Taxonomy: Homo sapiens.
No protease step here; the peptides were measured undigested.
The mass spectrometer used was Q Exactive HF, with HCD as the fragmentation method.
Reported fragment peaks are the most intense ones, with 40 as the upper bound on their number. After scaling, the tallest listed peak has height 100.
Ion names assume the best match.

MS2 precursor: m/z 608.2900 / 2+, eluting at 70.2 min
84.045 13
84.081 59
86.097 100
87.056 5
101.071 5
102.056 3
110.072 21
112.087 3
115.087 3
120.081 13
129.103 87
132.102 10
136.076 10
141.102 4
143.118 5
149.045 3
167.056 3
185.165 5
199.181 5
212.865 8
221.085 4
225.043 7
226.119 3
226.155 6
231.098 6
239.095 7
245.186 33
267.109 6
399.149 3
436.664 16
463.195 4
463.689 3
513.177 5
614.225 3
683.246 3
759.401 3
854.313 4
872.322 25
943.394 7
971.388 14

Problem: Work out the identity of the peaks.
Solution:
| m/z | ion |
|---|---|
| 132.102 | y(1) |
| 245.186 | y(2) |
| 267.109 | b(2) |
| 513.177 | b(4) |
| 614.225 | b(5) |
| 872.322 | b(8) |
| 436.664 | b(8)^2 |
| 971.388 | b(9) |
| 683.246 | b(6)-H2O |
| 399.149 | b(7)-H2O^2 |
| 854.313 | b(8)-H2O |
| 943.394 | a(9) |
| 84.045 | E-H2O immonium |
| 86.097 | L/I immonium |
| 87.056 | N immonium |
| 102.056 | E immonium |
| 110.072 | H immonium |

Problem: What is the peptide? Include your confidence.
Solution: HEMDTSNGVLL (confidence 0.99)

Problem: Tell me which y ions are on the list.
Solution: y1 and y2.